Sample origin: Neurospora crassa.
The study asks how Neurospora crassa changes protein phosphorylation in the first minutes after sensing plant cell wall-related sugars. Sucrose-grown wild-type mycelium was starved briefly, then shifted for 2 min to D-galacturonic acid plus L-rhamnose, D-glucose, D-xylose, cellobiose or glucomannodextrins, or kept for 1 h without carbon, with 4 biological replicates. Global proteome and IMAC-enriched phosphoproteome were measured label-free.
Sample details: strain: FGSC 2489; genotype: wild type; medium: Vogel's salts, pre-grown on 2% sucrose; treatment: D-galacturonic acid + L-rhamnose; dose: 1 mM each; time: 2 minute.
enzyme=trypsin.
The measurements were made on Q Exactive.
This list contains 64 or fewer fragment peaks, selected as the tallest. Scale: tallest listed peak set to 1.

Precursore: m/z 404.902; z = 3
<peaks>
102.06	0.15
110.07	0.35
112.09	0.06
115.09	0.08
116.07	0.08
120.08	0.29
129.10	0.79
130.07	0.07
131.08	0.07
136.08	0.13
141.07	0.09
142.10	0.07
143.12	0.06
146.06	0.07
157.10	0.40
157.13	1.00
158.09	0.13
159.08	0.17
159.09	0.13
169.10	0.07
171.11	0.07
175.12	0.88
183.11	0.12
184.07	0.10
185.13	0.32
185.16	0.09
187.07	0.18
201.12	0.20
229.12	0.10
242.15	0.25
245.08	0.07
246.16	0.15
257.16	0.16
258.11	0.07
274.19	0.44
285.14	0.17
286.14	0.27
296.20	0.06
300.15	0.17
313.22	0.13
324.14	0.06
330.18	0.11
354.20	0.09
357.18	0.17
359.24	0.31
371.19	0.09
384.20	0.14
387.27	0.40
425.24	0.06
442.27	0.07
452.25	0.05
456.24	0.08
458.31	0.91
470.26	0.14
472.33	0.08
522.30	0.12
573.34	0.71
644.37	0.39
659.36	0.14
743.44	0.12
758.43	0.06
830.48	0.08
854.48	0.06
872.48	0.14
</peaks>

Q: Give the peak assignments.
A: 175.12 is y1 +R, 274.19 is y2 +V, 387.27 is y3 +L, 458.31 is y4 +A, 573.34 is y5 +D, 644.37 is y6 +A, 743.44 is y7 +V, 872.48 is y8 +E, 185.13 is b2 +AI, 242.15 is b3 +G, 470.26 is b5 +VE, 158.09 is y1-NH3, 257.16 is y2-NH3, 452.25 is b5-H2O, 157.13 is a2, 442.27 is a5, 129.10 is internal-GV-CO, 143.12 is internal-IG-CO, 157.10 is internal-GV, 159.08 is internal-AD-CO, 171.11 is internal-IG, 187.07 is internal-AD, 201.12 is internal-VE-CO, 229.12 is internal-VE, 258.11 is internal-ADA, 286.14 is internal-GVE, 300.15 is internal-EVA, 357.18 is internal-VADA, 371.19 is internal-ADAL, 102.06 is immonium E, 112.09 is immonium R-NH3

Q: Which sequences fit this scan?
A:
* AIGVEVADALVR (very high)

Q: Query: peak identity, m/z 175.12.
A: The annotation at m/z 175.12 is y1, which stands for the last residue (R), charge 1+.

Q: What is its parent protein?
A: 2-oxoglutarate reductase (NCU01439, Q7RWH3), residues 355 to 366.

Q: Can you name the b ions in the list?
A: b2, b3 and b5.